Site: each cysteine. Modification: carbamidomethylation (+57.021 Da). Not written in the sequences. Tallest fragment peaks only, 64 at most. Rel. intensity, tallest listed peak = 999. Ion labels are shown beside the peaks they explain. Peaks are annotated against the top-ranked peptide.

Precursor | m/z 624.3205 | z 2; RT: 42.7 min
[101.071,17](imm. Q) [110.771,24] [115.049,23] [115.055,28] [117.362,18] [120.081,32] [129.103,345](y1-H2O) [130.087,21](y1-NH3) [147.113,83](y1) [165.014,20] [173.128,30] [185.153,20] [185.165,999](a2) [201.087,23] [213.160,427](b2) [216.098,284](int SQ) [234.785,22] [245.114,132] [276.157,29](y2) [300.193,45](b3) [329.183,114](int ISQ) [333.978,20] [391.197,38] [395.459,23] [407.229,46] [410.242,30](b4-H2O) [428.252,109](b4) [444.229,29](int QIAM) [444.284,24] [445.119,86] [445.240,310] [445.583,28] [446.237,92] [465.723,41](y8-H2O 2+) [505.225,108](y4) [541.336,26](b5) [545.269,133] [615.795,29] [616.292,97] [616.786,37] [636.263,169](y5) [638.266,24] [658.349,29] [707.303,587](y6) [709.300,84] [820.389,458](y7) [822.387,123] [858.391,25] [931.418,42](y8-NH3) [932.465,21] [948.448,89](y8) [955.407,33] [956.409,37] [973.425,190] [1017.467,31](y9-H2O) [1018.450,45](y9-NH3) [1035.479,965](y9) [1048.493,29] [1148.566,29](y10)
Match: VISQIAMNDEK [confident]
Elemental formula: C52H90N14O19S | Theoretical neutral mass: 1246.6227 Da | Precursor error: +3.0 ppm | Bonds covered: 9 of 10 | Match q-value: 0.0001 | Taxon: Homo sapiens | Precursor neutral mass: 1246.626 Da

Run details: Source organism: Homo sapiens. Sample details: material: tracheal aspirate; clinical group: intubated premature infant with lung injury. Protein digestion was performed with trypsin. Fragmentation by HCD; spectra measured on Q Exactive.